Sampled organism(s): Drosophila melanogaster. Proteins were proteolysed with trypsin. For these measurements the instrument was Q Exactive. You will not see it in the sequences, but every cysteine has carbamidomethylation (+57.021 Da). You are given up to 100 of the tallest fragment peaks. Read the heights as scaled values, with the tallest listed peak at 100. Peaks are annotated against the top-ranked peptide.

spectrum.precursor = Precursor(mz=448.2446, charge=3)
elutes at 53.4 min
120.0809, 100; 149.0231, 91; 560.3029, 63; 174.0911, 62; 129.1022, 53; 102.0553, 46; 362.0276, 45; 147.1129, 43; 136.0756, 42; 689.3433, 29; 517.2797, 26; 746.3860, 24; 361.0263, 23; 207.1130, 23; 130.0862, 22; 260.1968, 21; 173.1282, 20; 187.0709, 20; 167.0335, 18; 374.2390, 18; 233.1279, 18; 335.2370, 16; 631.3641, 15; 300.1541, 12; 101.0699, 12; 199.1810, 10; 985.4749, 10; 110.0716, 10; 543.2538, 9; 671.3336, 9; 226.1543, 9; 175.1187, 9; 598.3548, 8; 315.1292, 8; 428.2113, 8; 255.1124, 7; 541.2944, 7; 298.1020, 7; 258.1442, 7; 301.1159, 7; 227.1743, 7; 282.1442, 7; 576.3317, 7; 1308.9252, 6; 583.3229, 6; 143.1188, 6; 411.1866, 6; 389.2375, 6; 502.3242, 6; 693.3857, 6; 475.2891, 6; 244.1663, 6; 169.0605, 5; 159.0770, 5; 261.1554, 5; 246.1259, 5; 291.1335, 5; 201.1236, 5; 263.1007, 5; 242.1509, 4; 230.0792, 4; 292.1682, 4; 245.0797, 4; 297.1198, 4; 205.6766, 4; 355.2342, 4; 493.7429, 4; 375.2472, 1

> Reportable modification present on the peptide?
No.

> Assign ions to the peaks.
ion	m/z
imm Q	101.0699
imm E	102.0553
y1-H2O	129.1022
y1-NH3	130.0862
y1	147.1129
a2	199.1810
b2	227.1743
y2	260.1968
int EGL-H2O	282.1442
int QEG-H2O	297.1198
int EGL	300.1541
int GEN	301.1159
int QEG	315.1292
b3	355.2342
y3	374.2390
int LQEG	428.2113
b5	541.2944
y5	560.3029
y6-H2O	671.3336
y6	689.3433

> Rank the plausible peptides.
  ILQEGLEGENLK, probability 99%

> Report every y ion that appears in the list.
y1, y2, y3, y5 and y6.

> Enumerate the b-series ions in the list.
b2, b3 and b5.